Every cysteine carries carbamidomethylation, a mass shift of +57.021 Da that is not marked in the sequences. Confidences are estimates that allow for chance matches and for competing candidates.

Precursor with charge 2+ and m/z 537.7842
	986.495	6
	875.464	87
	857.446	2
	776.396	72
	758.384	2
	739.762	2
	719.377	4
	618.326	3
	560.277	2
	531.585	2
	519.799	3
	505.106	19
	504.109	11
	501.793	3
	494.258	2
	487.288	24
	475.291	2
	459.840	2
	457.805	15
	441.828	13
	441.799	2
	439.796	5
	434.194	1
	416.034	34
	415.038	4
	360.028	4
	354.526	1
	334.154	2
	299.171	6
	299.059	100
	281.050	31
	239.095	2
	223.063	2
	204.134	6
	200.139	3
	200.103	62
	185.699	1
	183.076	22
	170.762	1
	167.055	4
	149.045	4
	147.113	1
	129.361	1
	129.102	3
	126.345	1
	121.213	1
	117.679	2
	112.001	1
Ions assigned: 147.113 is y1, 487.288 is y5, 618.326 is y6, 719.377 is y7, 776.396 is y8, 875.464 is y9, 200.103 is b2, 299.171 is b3, 129.102 is y1-H2O, 758.384 is y8-H2O, 986.495 is y10-NH3, 183.076 is b2-NH3
Candidate peptides:
- AQVGTMPVGSK (0.98)
PTMs: none | Precursor mass error: -0.1 ppm | Matched intensity: 50% | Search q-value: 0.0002 | Precursor neutral mass: 1073.554 Da | Order not fixed by the main ion series: A1-Q2, P7-S10

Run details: Peptides were generated by digestion with trypsin. Instrument = Orbitrap Fusion Lumos. The peak lists were processed by MaxQuant, which moves fragments of known charge to their 1+ m/z.